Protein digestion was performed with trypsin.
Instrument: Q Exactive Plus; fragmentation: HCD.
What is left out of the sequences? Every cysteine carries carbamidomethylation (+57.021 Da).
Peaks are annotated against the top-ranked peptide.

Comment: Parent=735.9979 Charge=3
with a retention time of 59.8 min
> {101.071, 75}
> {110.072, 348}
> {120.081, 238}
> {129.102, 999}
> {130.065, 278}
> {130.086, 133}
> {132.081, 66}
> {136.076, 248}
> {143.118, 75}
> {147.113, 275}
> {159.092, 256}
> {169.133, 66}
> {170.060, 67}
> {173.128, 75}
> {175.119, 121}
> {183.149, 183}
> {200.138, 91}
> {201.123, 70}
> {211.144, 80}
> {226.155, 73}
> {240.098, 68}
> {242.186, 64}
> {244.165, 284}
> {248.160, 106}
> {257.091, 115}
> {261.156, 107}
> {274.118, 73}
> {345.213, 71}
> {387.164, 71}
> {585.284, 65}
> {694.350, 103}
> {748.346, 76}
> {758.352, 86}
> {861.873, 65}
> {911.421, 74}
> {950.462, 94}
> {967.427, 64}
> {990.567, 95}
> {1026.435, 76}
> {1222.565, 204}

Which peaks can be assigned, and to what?
immonium H (110.072); y1-18 (129.102); y1-17 (130.086); immonium Y (136.076); y1 (147.113); immonium W (159.092); y2 (248.160); b2 (274.118); y5 (585.284); y6 (748.346); y14^2+ (861.873); y7 (911.421); y8 (1026.435); y10 (1222.565)

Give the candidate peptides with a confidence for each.
WSPLSEM(+15.99)HPVDYYSSYTK - 0.99

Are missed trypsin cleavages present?
No, none.